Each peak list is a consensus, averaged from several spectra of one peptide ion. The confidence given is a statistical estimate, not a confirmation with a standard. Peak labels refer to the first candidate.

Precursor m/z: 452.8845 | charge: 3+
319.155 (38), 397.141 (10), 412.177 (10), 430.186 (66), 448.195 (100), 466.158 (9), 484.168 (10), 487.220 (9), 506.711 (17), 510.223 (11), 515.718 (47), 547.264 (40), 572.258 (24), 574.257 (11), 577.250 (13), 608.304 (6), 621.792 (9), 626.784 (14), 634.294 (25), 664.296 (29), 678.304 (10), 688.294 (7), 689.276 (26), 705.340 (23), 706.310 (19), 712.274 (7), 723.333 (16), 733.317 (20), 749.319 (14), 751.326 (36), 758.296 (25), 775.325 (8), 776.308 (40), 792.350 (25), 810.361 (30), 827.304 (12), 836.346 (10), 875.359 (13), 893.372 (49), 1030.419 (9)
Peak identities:
* 448.195 = y4
* 430.186 = y4-H2O
* 893.372 = y9
* 515.718 = y10^2+
* 547.264 = y5
* 319.155 = y3
* 810.361 = b8
* 792.350 = b8-H2O
* 634.294 = y6
* 572.258 = y11^2+
* 706.310 = b7-NH3
* 506.711 = y10-H2O^2+
* 723.333 = b7
* 749.319 = y7
* 875.359 = y9-H2O
* 577.250 = b11^2+
* 397.141 = HGSD internal
* 836.346 = y8
* 621.792 = y12^2+
* 1030.419 = y10
* 608.304 = b6
Candidate sequences: {"NVIHGSDSVEN[+0.9840]GK": "99%"}
Elemental formula: C55H89N17O23; Monoisotopic mass: 1355.6317 Da; Backbone bonds with an ion: 11 of 12; Order not fixed by the main ion series: G12-K13

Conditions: The sample analysed here came from Zea mays. Fragmentation: CID.